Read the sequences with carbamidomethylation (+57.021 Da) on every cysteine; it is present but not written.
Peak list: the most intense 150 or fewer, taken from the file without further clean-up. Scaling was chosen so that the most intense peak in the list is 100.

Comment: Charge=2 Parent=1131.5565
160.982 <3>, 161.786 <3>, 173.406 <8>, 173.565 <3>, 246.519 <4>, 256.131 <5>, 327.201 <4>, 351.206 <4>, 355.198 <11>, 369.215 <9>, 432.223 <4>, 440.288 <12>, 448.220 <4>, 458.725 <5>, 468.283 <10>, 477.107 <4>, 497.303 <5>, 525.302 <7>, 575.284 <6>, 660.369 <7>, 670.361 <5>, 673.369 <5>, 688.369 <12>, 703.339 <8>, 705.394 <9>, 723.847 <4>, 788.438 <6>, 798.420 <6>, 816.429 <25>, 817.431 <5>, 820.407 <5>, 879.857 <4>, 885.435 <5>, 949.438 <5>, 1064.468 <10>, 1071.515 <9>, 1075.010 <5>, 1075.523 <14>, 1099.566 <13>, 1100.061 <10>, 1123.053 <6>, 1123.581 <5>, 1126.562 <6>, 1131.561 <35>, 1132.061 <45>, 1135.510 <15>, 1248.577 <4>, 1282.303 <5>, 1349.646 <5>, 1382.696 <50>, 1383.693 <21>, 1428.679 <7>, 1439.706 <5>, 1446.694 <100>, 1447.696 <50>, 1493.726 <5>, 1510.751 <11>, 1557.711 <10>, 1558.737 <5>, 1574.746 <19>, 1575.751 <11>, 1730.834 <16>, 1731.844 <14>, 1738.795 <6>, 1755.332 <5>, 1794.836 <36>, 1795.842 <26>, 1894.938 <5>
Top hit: LPSAVGYQPTLADEM(+15.99)GALQER (high)
Modifications: oxidation on M15
Intensity explained: 84%
Protein match: ATP synthase subunit beta (atpD1, A0A0D8FYN2)
Location: 282-302
Organism: Ferrimicrobium acidiphilum
Order not fixed by the main ion series: P2-A4, G16-L18, Q19-R21
Peak labels:
  432.223 y3
  673.369 y6
  820.407 y7
  949.438 y8
  1064.468 y9
  1135.510 y10
  1248.577 y11
  1349.646 y12
  1446.694 y13
  723.847 y13++
  1574.746 y14
  1794.836 y16
  1075.010 y20++
  369.215 b4
  468.283 b5
  525.302 b6
  688.369 b7
  816.429 b8
  1071.515 y10-CH4SO
  1382.696 y13-CH4SO
  1428.679 y13-H2O
  1510.751 y14-CH4SO
  1557.711 y14-NH3
  1730.834 y16-CH4SO
  351.206 b4-H2O
  670.361 b7-H2O
  798.420 b8-H2O
  440.288 a5
  660.369 a7
  788.438 a8
  1099.566 parent-CH4SO++
  1123.053 parent-NH3++
  1131.561 parent++
  256.131 internal PSA
  355.198 internal PSAV
  448.220 internal VGYQ
  575.284 internal PSAVGY
  817.431 b8 isotope
  1100.061 parent-CH4SO++ isotope
  1132.061 parent++ isotope
  1383.693 y13-CH4SO isotope
  1447.696 y13 isotope
  1575.751 y14 isotope
  1731.844 y16-CH4SO isotope
  1795.842 y16 isotope

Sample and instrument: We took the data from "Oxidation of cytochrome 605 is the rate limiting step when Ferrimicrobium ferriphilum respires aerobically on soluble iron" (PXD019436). Origin (species): Ferrimicrobium acidiphilum DSM 19497. Experimental condition: strain: DSM 19497; material: cells. Protease used: trypsin. Precursors were fragmented using HCD; instrument: Orbitrap Fusion.